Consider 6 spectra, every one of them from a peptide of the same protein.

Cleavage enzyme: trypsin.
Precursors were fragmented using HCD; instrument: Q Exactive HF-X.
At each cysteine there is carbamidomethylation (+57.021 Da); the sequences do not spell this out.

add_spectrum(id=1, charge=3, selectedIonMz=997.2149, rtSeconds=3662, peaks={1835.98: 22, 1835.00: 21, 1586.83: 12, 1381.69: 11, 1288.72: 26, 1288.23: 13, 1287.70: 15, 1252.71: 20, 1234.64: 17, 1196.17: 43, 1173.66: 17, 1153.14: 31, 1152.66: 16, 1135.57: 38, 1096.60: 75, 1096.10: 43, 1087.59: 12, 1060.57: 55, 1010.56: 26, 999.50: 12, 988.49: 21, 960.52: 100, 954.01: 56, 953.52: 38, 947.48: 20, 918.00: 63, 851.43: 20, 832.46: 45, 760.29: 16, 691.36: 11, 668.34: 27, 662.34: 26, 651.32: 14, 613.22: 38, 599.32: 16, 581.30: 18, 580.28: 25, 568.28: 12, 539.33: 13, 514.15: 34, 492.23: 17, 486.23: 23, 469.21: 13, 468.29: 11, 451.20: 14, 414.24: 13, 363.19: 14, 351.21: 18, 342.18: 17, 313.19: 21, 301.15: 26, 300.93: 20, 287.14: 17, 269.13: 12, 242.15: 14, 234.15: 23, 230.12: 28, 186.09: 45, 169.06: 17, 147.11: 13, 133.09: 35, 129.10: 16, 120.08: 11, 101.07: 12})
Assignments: y1 at 147.11; y2 at 234.15; y3 at 363.19; y4 at 492.23; y6 at 662.34; y8 at 832.46; y9 at 947.48; y11 at 1173.66; y17 at 1835.00; y17(2+) at 918.00; y18(2+) at 953.52; y20(2+) at 1060.57; y21(2+) at 1096.10; y22(2+) at 1152.66; y23(2+) at 1196.17; y25(2+) at 1288.23; b2 at 186.09; b3 at 287.14; b5 at 486.23; b6 at 599.32; b13 at 1252.71; y1-18 at 129.10; y21-17(2+) at 1087.59; b2-17 at 169.06; b3-18 at 269.13; b5-17 at 469.21; b6-18 at 581.30; b7-18 at 668.34; int. TQA at 301.15; int. QAL at 313.19; int. TQAL at 414.24; immonium Q at 101.07; y18(2+) isotope at 954.01; y21(2+) isotope at 1096.60
Ranked matches:
* GQTQALSIATLAPLGEHQIIDGLGIEESK (0.99)

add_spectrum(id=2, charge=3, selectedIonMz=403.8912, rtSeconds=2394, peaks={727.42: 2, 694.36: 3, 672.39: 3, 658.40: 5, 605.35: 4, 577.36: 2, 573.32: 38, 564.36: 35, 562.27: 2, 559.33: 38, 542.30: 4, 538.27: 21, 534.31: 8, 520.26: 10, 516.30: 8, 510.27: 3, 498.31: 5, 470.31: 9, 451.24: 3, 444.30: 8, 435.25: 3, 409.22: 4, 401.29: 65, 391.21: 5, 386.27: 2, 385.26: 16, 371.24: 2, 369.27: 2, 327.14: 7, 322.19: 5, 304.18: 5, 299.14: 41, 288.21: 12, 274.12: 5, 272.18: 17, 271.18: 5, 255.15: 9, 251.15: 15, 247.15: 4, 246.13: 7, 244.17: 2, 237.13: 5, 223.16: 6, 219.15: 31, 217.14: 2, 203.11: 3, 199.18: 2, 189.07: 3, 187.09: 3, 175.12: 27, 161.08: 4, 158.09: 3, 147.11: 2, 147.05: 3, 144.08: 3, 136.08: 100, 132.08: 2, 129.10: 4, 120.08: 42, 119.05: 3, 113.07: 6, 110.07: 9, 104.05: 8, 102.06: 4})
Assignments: y1 at 175.12; y2 at 272.18; y3 at 385.26; y4 at 516.30; y5 at 573.32; y6 at 672.39; b2 at 251.15; b3 at 322.19; b4 at 409.22; b5 at 538.27; b7 at 694.36; y1-17 at 158.09; y2-17 at 255.15; b3-18 at 304.18; b4-18 at 391.21; b5-18 at 520.26; a2 at 223.16; a5 at 510.27; immonium E at 102.06; immonium M at 104.05; immonium H at 110.07
Ranked matches:
* HLASEVGMLPR (0.99)

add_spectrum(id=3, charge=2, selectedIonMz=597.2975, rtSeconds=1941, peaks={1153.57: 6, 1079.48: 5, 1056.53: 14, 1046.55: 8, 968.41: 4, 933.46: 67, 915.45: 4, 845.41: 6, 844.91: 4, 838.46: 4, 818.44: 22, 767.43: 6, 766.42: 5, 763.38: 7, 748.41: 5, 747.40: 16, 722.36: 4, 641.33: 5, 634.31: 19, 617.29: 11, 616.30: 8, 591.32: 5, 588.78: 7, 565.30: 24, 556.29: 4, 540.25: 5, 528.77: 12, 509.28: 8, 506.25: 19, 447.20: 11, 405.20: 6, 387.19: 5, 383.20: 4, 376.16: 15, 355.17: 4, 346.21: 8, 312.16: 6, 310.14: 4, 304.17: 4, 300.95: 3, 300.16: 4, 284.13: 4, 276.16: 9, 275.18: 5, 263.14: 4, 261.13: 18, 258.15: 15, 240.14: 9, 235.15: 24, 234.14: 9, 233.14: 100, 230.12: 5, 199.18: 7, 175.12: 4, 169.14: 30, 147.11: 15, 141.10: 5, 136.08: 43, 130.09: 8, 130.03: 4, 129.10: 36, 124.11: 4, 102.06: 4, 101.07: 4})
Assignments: y1 at 147.11; y2 at 276.16; y3 at 405.20; y4 at 506.25; y5 at 634.31; y6 at 747.40; y7 at 818.44; y8 at 933.46; y9 at 1046.55; b2 at 261.13; b3 at 376.16; b4 at 447.20; y1-18 at 129.10; y1-17 at 130.09; y2-18 at 258.15; y3-18 at 387.19; y5-18 at 616.30; y5-17 at 617.29; y8-18 at 915.45; b3-64 at 312.16; b4-64 at 383.20; a2 at 233.14; precursor-64(2+) at 565.30; precursor-17(2+) at 588.78; int. QT at 230.12; int. IDA at 300.16; immonium Q at 101.07; immonium E at 102.06
Ranked matches:
* M[+15.9949]IDAIQTEEK (0.99)

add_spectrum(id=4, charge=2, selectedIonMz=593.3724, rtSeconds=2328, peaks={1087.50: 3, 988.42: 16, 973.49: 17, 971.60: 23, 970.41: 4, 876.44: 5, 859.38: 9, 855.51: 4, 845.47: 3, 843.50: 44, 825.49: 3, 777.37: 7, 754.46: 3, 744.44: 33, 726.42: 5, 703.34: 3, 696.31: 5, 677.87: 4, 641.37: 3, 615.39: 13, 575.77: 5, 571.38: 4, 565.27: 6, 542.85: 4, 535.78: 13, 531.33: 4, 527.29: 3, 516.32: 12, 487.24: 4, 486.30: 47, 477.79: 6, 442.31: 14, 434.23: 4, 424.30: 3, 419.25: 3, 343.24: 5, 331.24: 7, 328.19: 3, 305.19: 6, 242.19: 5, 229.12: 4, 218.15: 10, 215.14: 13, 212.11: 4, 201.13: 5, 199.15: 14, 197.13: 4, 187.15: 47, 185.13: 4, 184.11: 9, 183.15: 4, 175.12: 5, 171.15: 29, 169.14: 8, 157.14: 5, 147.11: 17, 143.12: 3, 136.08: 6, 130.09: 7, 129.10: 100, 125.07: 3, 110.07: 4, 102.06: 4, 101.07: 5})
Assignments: y1 at 147.11; y2 at 218.15; y3 at 331.24; y5 at 516.32; y6 at 615.39; y7 at 744.44; y8 at 843.50; y9 at 971.60; y9(2+) at 486.30; y10(2+) at 542.85; b2 at 215.14; b3 at 343.24; b4 at 442.31; b8 at 855.51; y1-18 at 129.10; y1-17 at 130.09; y2-17 at 201.13; y7-18 at 726.42; y8-18 at 825.49; y9-17(2+) at 477.79; b2-18 at 197.13; b4-18 at 424.30; b8-18(2+) at 419.25; a2 at 187.15; int. LA-28 at 157.14; int. LA at 185.13; int. VE at 229.12; int. LK at 242.19; immonium Q at 101.07; immonium E at 102.06
Ranked matches:
* TLKVEVGQLAK (0.99)
Probably co-isolated: VVEYMMETGK/2 at m/z 593.79, with b2 at 199.15; y3 at 305.19; b3 at 328.19; y4 at 434.23; y5 at 565.27; y6 at 696.31; y7 at 859.38; y8 at 988.42; y9 at 1087.50

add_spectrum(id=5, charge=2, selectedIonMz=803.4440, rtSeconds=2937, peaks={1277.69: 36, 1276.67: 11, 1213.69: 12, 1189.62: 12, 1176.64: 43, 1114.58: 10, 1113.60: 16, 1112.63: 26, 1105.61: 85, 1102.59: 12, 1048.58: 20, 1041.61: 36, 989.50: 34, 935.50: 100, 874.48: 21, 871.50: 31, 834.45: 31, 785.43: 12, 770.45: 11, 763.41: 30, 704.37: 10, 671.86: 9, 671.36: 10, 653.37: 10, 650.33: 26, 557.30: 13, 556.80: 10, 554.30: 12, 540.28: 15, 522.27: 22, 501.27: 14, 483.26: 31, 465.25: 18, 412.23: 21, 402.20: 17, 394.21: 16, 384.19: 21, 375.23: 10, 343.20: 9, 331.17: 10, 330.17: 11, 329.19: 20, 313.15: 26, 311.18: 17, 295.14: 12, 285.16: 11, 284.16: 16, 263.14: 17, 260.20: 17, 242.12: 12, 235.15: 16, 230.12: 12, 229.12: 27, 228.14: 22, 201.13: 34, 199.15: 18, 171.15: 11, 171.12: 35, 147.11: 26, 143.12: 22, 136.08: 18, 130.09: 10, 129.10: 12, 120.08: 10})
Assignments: y1 at 147.11; y2 at 260.20; y3 at 375.23; y4 at 522.27; y5 at 650.33; y6 at 763.41; y7 at 834.45; y8 at 935.50; y9 at 1048.58; y10 at 1105.61; y11 at 1176.64; y12 at 1277.69; b2 at 171.12; b3 at 228.14; b4 at 329.19; b6 at 501.27; y1-18 at 129.10; y1-17 at 130.09; y7-64 at 770.45; y8-64 at 871.50; y10-64 at 1041.61; y12-64 at 1213.69; b4-18 at 311.18; b5-18 at 412.23; b6-18 at 483.26; b7-18 at 540.28; b8-18 at 653.37; a2 at 143.12; int. AGT at 230.12; int. AGTT at 331.17; int. TAGI at 343.20
Ranked matches:
* VAGTTAGITALQM[+15.9949]DIK (0.99)
Probably co-isolated: DLTSSIDGLQNSEVK/2 at m/z 803.41, with b2 at 229.12; b3 at 330.17; y6 at 704.37; y8 at 874.48; y9 at 989.50; y10 at 1102.59; y11 at 1189.62

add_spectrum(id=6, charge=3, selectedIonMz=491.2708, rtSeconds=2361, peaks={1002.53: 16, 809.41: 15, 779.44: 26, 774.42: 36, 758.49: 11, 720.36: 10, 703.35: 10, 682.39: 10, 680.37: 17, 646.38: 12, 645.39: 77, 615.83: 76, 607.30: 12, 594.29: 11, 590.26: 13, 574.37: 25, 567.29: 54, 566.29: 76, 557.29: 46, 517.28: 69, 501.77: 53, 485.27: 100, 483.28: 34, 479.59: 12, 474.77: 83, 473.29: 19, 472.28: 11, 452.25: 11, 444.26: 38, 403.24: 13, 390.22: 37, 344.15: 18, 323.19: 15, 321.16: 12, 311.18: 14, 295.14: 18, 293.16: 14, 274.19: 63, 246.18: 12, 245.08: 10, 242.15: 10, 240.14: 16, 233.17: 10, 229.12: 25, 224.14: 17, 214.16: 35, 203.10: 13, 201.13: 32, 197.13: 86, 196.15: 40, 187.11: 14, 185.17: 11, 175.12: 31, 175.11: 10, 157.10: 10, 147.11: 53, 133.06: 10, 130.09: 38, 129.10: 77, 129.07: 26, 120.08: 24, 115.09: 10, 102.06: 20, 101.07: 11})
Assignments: y1 at 175.12; y2 at 274.19; y3 at 403.24; y4 at 517.28; y5(2+) at 323.19; y6 at 774.42; y7(2+) at 444.26; y8 at 1002.53; y8(2+) at 501.77; y9(2+) at 566.29; y10(2+) at 615.83; b2 at 242.15; y9-18(2+) at 557.29; b2-18 at 224.14; b4-18 at 452.25; b5-18 at 567.29; b6-18 at 680.37; b7-18 at 809.41; a1 at 101.07; a2 at 214.16; precursor-18(3+) at 485.27; int. VE-28 at 201.13; int. VE at 229.12; int. ED at 245.08; int. VED at 344.15; immonium E at 102.06
Ranked matches:
* QIVEDLEKNEVR (0.99)

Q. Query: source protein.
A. Polyribonucleotide nucleotidyltransferase (pnp, A0A7Z8CYB3, Carnobacterium divergens).

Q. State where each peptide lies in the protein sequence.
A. TLKVEVGQLAK (15-25), MIDAIQTEEK (253-262), QIVEDLEKNEVR (299-310), HLASEVGMLPR (330-340), GQTQALSIATLAPLGEHQIIDGLGIEESK (350-378), VAGTTAGITALQMDIK (499-514).

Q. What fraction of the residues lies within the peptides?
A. That is 89 of 710 residues, so 13%.